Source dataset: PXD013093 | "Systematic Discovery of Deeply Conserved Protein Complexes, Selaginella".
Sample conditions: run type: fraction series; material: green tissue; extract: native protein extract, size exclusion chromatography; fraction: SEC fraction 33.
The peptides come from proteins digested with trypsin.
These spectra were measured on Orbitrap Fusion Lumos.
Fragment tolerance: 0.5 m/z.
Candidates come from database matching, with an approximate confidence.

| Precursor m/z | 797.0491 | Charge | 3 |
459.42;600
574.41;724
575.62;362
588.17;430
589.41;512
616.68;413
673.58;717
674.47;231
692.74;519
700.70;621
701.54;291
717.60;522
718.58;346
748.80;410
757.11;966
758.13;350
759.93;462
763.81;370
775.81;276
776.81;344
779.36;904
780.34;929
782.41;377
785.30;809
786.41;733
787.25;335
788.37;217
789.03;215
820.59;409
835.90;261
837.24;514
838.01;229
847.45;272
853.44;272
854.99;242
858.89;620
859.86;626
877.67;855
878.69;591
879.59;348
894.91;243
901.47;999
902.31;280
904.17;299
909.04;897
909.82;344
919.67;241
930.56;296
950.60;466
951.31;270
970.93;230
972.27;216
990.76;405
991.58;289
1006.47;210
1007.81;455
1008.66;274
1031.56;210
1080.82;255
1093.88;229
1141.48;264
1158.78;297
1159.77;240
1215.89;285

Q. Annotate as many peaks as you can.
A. 459.42: y5, 574.41: y6, 673.58: y7, 820.59: y8, 877.67: y9, 1006.47: y10, 588.17: y12²⁺, 616.68: y13²⁺, 700.70: y15²⁺, 837.24: y18²⁺, 950.60: y20²⁺, 589.41: b6, 717.60: b7, 990.76: b10, 1158.78: b12, 1215.89: b13, 692.74: b15²⁺, 757.11: b16²⁺, 674.47: y7 iso1, 878.69: y9 iso1, 991.58: b10 iso1

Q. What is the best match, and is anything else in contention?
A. ADGFVVQTGDPAGPAEGFVDPGTGK (99%)